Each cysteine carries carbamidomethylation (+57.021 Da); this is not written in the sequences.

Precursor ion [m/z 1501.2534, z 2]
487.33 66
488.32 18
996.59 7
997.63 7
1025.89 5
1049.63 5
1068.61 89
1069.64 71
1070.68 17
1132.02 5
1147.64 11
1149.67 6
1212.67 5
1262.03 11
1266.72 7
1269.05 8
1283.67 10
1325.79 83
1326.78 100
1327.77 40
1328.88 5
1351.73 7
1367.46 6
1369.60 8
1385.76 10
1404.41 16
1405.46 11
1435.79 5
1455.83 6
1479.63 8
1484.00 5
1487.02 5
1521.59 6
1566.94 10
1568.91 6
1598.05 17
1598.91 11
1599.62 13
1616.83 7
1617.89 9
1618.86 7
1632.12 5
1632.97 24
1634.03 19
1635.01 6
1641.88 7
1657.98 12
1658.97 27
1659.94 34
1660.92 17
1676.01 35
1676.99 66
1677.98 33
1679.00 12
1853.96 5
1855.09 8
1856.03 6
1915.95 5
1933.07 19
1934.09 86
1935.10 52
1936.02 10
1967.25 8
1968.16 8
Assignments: -
First choice: unknown
Observed mass: 3000.492 Da

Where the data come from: The specimen is from Cutibacterium granulosum DSM 20700. Protein cleavage by trypsin. MS/MS on Orbitrap Fusion Lumos, fragmentation by CID. MS2 resolution: low (0.5 m/z tolerance).